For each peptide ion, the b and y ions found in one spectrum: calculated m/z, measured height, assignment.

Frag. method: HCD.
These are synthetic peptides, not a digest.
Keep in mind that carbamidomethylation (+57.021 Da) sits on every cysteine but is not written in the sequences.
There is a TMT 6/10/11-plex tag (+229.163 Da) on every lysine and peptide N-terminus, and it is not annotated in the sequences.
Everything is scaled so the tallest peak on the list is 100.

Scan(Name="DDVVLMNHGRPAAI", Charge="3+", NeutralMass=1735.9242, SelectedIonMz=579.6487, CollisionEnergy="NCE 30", mz=[132.102, 203.139, 361.209, 371.229, 418.230, 460.224, 483.751, 540.293, 559.292, 577.297, 584.352, 658.361, 683.859, 721.410, 767.904, 771.445, 803.422, 835.453, 902.485, 966.494, 1016.528, 1079.578], RelativeIntensity=[6, 7, 37, 6, 26, 20, 14, 14, 35, 18, 67, 100, 23, 39, 5, 60, 12, 46, 14, 20, 18, 8], label=["y1", "y2", "y7^2", "y4", "y8^2", "b2", "y9^2", "y10^2", "b3", "b8^2", "y6", "b4", "b10^2", "y7", "b12^2", "b5", "b13^2", "y8", "b6", "y9", "b7", "y10"])

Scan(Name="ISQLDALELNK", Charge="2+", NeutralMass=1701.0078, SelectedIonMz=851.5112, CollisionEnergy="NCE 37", mz=[343.254, 376.276, 430.286, 490.319, 558.345, 603.403, 671.429, 732.445, 786.456, 845.529, 857.493, 916.567, 970.577, 1031.593, 1099.620, 1144.677, 1212.704, 1272.736, 1326.747, 1359.768], RelativeIntensity=[80, 54, 40, 52, 56, 53, 24, 35, 100, 18, 42, 47, 27, 20, 33, 11, 10, 5, 7, 21], label=["b1", "y1", "b2", "y2", "b3", "y3", "b4", "y4", "b5", "y5", "b6", "y6", "b7", "y7", "b8", "y8", "b9", "y9", "b10", "y10"])

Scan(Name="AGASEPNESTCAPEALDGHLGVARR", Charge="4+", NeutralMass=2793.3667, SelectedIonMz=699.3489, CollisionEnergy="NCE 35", mz=[175.119, 301.207, 358.229, 429.266, 433.259, 464.257, 490.773, 516.298, 547.315, 558.347, 582.833, 645.341, 647.355, 695.881, 717.352, 731.400, 742.393, 811.415, 856.436, 861.939, 865.511, 905.455, 969.976, 980.538, 985.479, 1026.998, 1072.511, 1075.524, 1173.558], RelativeIntensity=[14, 4, 3, 15, 33, 5, 2, 21, 2, 2, 12, 100, 12, 61, 2, 21, 2, 26, 13, 22, 20, 28, 9, 2, 7, 7, 2, 3, 1], label=["y1", "b1", "b2", "b3", "y8^2", "y13^3", "y9^2", "b4", "y10^2", "y5", "y11^2", "b5", "y12^2", "y13^2", "y20^3", "y14^2", "b6", "y15^2", "b7", "y16^2", "y8", "y17^2", "y18^2", "y9", "b8", "y19^2", "b9", "y20^2", "b10"])

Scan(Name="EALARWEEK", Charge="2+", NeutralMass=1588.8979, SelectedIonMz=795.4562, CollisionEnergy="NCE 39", mz=[359.213, 376.276, 385.740, 430.250, 488.774, 505.318, 524.293, 543.334, 580.835, 607.822, 614.371, 616.353, 634.361, 770.472, 820.440, 976.541, 1085.594, 1160.662, 1214.637, 1231.700], RelativeIntensity=[64, 85, 6, 59, 6, 52, 9, 56, 4, 12, 41, 100, 27, 26, 49, 4, 18, 5, 24, 14], label=["b1", "y1", "b5^2", "b2", "y5^2", "y2", "y6^2", "b3", "y7^2", "b8^2", "b4", "y8^2", "y3", "b5", "y4", "y5", "b7", "y7", "b8", "y8"])

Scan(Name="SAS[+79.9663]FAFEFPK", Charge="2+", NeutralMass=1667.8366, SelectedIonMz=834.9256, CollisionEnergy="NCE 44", mz=[317.202, 376.276, 388.239, 473.328, 620.397, 749.440, 773.343, 896.508, 967.545], RelativeIntensity=[53, 35, 24, 100, 16, 5, 1, 4, 2], label=["b1", "y1", "b2", "y2", "y3", "y4", "b5", "y5", "y6"])